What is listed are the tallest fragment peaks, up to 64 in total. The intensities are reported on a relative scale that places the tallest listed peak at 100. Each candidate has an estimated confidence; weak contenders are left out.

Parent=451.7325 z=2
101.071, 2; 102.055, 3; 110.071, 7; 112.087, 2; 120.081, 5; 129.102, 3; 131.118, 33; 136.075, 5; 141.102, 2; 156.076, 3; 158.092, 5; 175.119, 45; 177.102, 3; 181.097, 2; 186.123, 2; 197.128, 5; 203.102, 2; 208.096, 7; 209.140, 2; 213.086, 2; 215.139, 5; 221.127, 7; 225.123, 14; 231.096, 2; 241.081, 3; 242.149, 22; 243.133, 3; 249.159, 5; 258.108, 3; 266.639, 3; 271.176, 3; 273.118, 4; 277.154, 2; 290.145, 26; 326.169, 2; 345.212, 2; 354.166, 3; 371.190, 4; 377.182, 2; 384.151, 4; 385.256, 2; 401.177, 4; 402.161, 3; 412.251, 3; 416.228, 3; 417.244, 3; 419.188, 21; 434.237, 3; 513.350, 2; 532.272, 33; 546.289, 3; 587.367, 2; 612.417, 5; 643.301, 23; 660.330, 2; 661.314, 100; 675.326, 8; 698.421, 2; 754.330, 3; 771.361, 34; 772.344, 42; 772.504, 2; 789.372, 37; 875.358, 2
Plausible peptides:
* IQELEDR (prob. 0.90)
* LQEIEDR (prob. 0.10)
The sequence fits with Ile and with Leu.
Chemical formula: C37H63N11O15
Calculated monoisotopic mass: 901.4505 Da
Precursor mass error: -0.1 ppm
Intensity explained: 73%
Cleavages seen: 6 of 6
Stretches of unproven order: none
Fragment ions under the best match:
| m/z | ion |
|---|---|
| 101.071 | Imm-Q |
| 102.055 | Imm-E |
| 112.087 | Imm-R-NH3 |
| 158.092 | y1-NH3 |
| 175.119 | y1 |
| 215.139 | int(EL-CO) |
| 225.123 | b2-NH3 |
| 242.149 | b2 |
| 243.133 | int(EL) |
| 258.108 | int(QE) |
| 266.639 | y4^2 |
| 273.118 | y2-NH3 |
| 290.145 | y2 |
| 354.166 | b3-NH3 |
| 371.190 | b3 |
| 401.177 | y3-H2O |
| 402.161 | y3-NH3 |
| 419.188 | y3 |
| 532.272 | y4 |
| 643.301 | y5-H2O |
| 661.314 | y5 |
| 771.361 | y6-H2O |
| 772.344 | y6-NH3 |
| 789.372 | y6 |

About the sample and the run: The digest was prepared with trypsin. Spectra were acquired on Orbitrap Fusion Lumos.